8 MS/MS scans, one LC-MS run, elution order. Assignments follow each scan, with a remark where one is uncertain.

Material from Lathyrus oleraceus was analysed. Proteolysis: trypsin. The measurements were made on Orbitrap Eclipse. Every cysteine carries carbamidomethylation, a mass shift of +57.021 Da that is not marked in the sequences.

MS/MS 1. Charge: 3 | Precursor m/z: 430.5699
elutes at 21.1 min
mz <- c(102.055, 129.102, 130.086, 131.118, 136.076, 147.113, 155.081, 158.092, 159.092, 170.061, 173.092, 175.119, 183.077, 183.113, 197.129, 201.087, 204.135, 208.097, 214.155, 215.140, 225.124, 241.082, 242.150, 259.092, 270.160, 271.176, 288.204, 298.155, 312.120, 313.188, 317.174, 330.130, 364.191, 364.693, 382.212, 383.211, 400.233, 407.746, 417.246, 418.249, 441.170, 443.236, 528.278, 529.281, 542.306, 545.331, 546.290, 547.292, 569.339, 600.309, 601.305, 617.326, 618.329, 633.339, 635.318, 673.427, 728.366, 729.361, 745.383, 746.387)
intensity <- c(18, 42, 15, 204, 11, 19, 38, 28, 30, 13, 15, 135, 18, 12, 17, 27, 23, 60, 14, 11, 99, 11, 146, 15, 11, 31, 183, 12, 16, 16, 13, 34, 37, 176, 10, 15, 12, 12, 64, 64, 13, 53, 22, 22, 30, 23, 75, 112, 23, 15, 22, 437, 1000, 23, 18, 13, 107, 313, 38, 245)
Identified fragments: none made
Peptide call: no peptide assigned
Part of the spectrum fits: LQAEELR (2+), giving y1 175.119, b2 242.150, y2 288.204, b3 313.188, y3 417.246, y4 546.290, y5 617.326, y6 745.383

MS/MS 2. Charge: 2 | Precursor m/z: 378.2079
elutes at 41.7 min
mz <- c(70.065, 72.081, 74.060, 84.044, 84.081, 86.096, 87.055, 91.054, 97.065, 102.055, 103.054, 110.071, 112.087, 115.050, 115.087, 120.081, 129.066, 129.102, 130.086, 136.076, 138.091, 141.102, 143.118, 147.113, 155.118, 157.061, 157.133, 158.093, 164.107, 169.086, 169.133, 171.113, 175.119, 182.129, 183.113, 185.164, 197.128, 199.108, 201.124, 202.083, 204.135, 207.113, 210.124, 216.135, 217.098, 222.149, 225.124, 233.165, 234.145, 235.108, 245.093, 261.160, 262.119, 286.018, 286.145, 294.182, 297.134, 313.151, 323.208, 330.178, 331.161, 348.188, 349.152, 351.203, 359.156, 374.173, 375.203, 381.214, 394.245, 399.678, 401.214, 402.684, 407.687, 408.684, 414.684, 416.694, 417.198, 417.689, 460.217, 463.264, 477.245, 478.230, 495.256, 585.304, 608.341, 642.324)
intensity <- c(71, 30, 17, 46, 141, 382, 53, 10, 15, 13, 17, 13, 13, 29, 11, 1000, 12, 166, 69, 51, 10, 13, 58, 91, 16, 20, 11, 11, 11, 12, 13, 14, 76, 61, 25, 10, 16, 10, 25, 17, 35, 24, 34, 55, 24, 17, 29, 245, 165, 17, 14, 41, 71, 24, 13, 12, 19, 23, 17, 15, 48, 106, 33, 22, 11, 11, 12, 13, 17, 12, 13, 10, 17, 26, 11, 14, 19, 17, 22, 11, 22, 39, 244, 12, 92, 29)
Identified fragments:
- y1 +K, 147.113
- y2 +F, 294.182
- y3 +G, 351.203
- y6 +SFG, 642.324
- b2 +LS, 201.124
- b3 +F, 348.188
- y1-H2O, 129.102
- y1-NH3, 130.086
- y6-NH3²⁺, 313.151
- b2-H2O, 183.113
- b3-H2O, 330.178
- int GG-CO, 87.055
- int GG, 115.050
- int SF-CO, 207.113
- int SF-H2O, 217.098
- int SF, 235.108
- int FGG, 262.119
- int SFGG, 349.152
- imm K-NH3, 84.081
- imm L/I, 86.096
- imm F, 120.081
Peptide call: LSFGGFK
Posterior probability: 70%

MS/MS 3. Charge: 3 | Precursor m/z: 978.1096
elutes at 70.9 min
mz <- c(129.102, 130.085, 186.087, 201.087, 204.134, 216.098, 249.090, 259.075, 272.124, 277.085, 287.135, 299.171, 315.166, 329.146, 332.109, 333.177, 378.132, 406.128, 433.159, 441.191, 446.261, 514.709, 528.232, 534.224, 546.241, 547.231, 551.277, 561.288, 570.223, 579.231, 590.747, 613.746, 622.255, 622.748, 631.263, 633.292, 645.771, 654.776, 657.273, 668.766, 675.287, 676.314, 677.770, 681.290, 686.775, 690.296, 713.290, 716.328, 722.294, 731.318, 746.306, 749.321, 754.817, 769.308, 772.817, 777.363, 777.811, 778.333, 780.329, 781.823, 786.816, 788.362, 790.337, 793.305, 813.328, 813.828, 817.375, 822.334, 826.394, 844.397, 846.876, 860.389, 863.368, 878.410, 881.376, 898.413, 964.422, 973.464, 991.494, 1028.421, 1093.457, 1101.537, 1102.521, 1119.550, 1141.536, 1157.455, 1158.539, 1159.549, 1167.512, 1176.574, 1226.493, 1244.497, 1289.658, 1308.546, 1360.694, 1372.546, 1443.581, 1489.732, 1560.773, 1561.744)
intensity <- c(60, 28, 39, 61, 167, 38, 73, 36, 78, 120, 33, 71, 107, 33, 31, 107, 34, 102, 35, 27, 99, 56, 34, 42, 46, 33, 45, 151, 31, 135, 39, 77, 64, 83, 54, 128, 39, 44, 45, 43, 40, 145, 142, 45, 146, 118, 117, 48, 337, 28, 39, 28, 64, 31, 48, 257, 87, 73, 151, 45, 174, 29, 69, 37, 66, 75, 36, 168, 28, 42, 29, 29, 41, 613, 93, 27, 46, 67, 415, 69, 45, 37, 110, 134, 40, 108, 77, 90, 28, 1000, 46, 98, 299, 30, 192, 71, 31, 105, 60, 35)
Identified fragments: none made
Peptide call: no reliable match

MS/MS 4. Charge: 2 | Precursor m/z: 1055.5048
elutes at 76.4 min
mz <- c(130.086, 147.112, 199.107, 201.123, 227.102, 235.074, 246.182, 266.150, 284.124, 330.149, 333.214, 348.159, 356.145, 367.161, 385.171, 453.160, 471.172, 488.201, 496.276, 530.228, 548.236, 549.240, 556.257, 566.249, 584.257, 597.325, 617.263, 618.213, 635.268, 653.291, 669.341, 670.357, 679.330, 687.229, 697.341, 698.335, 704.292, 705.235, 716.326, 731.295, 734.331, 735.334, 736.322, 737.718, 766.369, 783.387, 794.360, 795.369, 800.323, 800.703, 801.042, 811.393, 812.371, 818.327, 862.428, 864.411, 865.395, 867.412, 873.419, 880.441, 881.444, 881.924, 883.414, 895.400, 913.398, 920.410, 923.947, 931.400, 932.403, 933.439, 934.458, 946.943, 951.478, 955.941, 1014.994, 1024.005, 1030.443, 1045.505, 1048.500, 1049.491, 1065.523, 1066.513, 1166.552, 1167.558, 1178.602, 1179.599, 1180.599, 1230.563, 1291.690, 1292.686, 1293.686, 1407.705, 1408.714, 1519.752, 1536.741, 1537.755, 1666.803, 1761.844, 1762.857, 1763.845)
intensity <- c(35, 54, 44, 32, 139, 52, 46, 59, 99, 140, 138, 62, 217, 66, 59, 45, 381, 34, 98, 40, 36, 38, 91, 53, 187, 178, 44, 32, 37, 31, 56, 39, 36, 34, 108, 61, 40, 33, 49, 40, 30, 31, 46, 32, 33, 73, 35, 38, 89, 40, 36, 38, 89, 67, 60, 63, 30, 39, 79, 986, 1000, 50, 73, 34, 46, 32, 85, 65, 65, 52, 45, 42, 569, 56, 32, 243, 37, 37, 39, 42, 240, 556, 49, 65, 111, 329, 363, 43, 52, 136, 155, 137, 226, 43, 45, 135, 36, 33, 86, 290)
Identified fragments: none made
Peptide call: no confident match
Part of the spectrum fits: ISM(ox)PEEDLLNAPGETYSVK (2+), giving y1 147.112, b2 201.123, y2 246.182, y3 333.214, b3 348.159, y4 496.276, y5 597.325, y7 783.387, b7 818.327, y8 880.441, y9 951.478, y10 1065.523, y11 1178.602, y12 1291.690, y16 1761.844

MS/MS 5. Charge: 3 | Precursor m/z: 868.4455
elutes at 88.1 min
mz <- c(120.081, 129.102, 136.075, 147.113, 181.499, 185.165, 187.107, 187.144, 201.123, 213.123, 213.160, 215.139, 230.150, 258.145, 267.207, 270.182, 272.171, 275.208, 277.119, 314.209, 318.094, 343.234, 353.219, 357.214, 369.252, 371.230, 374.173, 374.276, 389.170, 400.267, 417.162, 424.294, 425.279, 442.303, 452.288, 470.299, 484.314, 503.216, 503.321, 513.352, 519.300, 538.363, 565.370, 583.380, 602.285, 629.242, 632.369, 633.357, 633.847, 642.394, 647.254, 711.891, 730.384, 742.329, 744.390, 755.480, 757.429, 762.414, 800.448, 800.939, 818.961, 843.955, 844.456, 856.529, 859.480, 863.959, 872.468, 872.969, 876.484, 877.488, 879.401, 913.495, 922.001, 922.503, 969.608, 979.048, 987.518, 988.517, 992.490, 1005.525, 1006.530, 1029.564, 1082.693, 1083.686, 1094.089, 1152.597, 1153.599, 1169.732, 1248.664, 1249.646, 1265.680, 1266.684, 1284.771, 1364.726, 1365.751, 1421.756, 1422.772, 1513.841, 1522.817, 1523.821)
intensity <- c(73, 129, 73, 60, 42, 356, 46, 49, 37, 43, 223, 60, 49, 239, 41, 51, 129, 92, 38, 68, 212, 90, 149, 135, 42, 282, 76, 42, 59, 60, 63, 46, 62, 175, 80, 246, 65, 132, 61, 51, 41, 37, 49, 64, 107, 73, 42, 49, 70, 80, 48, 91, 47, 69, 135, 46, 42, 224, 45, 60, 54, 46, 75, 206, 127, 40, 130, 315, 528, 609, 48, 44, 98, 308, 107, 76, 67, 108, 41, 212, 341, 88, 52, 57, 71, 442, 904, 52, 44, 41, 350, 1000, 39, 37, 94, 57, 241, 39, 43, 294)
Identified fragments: none made
Peptide call: none found

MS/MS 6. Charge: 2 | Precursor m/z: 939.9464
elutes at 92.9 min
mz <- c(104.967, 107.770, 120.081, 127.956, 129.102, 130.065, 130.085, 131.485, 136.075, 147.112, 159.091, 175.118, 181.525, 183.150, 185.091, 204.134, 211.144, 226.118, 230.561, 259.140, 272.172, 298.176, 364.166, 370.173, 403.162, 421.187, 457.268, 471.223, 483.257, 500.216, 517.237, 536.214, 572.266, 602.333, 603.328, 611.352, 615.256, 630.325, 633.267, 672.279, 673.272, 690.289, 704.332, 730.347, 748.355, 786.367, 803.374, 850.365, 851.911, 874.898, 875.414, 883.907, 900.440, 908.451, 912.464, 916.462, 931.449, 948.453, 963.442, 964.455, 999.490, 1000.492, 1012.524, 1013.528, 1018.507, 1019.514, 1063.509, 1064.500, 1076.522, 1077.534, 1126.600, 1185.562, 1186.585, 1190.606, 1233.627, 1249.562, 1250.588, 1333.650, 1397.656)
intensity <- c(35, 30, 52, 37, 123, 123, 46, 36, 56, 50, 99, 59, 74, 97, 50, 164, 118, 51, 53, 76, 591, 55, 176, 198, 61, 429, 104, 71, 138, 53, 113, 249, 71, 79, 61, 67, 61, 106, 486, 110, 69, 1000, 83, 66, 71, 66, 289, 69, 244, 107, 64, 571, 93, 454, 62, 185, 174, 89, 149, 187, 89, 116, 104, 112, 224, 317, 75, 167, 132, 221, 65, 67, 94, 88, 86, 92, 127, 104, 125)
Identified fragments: none made
Peptide call: not identified

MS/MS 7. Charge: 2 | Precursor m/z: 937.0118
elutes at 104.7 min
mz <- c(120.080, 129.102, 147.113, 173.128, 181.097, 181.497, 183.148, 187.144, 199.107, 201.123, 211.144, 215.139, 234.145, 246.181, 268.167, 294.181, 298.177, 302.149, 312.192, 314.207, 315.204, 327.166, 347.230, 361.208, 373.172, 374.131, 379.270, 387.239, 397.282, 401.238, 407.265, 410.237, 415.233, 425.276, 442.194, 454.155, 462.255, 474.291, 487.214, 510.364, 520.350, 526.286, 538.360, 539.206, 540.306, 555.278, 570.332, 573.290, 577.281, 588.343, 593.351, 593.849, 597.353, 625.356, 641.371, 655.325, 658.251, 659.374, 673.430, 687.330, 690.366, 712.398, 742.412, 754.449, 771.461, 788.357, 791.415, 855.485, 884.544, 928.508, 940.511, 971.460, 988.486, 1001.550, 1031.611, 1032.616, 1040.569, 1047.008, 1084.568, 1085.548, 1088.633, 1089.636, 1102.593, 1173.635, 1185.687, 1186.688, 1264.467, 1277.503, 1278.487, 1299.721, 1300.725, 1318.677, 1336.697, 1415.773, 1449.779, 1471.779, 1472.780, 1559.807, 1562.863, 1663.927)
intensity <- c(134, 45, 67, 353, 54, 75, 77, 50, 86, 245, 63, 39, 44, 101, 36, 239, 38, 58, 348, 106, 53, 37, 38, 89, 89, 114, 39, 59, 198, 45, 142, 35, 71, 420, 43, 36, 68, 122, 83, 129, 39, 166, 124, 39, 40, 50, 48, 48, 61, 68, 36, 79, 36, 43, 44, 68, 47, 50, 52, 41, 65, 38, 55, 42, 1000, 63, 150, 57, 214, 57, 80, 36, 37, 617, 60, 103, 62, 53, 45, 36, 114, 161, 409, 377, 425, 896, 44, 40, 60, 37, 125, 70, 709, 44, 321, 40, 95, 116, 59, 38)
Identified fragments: none made
Peptide call: no confident match
Part of the spectrum fits: LPTIIYATPITLDDLSK (2+), giving y1 147.113, b2 211.144, y2 234.145, b3 312.192, y3 347.230, b4 425.276, y4 462.255, b5 538.360, y5 577.281, y6 690.366, y7 791.415, y9 1001.550, y10 1102.593, y11 1173.635, y12 1336.697, y13 1449.779, y14 1562.863

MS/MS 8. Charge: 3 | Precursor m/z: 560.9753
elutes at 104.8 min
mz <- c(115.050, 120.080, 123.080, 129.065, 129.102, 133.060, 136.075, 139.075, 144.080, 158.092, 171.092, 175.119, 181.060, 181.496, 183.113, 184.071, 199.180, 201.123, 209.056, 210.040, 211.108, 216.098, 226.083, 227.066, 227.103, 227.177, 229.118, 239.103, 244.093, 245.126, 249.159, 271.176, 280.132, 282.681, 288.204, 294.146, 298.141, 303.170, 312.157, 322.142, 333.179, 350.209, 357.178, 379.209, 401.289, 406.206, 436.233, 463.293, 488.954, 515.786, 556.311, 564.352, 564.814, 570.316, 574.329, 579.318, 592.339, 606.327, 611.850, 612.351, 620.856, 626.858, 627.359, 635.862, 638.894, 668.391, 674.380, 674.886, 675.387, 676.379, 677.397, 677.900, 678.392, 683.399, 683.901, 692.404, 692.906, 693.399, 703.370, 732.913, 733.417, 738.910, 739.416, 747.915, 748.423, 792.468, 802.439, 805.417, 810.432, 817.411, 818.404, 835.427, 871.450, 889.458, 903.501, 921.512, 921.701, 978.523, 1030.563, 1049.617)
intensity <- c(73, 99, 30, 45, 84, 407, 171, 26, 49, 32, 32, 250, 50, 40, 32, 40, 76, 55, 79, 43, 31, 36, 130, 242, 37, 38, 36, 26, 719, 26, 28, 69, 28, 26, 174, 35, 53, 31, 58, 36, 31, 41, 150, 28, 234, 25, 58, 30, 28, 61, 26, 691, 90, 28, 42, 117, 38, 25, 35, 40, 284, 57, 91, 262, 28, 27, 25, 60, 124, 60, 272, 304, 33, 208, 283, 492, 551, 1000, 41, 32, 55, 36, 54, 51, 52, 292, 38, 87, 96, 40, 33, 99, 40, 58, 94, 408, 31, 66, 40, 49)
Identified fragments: none made
Peptide call: no reliable match